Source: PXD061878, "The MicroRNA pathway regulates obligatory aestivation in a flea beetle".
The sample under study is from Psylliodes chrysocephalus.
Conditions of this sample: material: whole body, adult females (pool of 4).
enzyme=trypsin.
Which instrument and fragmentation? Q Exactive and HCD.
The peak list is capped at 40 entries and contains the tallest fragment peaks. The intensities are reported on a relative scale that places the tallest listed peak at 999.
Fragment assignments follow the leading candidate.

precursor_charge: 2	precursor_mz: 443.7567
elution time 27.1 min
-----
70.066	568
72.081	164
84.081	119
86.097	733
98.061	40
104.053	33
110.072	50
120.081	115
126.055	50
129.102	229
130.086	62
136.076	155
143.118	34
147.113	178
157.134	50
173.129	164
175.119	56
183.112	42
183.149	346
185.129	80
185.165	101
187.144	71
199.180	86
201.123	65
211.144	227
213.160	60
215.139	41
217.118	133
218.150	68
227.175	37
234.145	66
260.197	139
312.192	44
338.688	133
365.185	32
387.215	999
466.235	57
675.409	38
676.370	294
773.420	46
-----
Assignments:
Imm-P	70.066
Imm-K-NH3	84.081
Imm-L/I	86.097
Imm-M	104.053
y1-H2O	129.102
y1-NH3	130.086
y1	147.113
a2	183.149
int. IT-CO	187.144
b2	211.144
int. IT	215.139
y2-NH3	217.118
y2	234.145
int. PIT	312.192
y6++	338.688
y3	365.185
y7++	387.215
y4	466.235
y6	676.370
y7	773.420
ID: IPPITMSK
Confidence: very high
Other candidates: none close
Mods: none
Chemical formula: C40H71N9O11S
Calculated monoisotopic mass: 885.4994 Da
Precursor error: -0.6 ppm
Backbone bonds with an ion: 6 of 7
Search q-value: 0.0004